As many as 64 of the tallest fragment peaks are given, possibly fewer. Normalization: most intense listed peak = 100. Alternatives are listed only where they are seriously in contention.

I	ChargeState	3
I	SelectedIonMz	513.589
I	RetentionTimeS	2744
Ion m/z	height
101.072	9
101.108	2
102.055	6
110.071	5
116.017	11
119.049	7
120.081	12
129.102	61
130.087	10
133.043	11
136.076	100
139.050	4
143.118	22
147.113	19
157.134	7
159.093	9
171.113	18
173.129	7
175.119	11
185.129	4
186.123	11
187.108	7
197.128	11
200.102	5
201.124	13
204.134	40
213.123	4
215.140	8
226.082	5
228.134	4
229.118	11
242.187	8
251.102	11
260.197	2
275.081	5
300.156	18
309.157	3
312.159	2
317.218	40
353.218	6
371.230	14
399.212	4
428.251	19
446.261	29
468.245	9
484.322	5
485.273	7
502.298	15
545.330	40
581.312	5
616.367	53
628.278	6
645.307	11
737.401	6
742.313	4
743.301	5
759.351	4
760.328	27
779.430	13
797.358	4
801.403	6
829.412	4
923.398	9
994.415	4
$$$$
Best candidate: KIENC(+57.02)N(+0.98)YAVELGK (prob. 0.50) or KLENC(+57.02)N(+0.98)YAVELGK (prob. 0.50)
Peak assignments, assuming the first:
101.108: a1+
102.055: immonium E
129.102: y1-H2O+
130.087: y1-NH3+
133.043: immonium C(cam)
136.076: immonium Y
143.118: internal AV-CO
147.113: y1+
171.113: internal AV
186.123: y2-H2O+
187.108: y2-NH3+
201.124: internal VE-CO
204.134: y2+
229.118: internal VE
242.187: b2+
275.081: internal NC(+57.02)
300.156: internal AVE
317.218: y3+
353.218: b3-H2O+
371.230: b3+
428.251: y4-H2O+
446.261: y4+
468.245: b4-NH3+
485.273: b4+
545.330: y5+
616.367: y6+
628.278: b5-NH3+
645.307: b5+
742.313: b6-H2O+
743.301: b6-NH3+
760.328: b6+
779.430: y7+
923.398: b7+

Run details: The sample was taken from Homo sapiens. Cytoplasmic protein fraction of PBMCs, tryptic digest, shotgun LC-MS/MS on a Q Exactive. For digestion, trypsin was used. The method of fragmentation was HCD.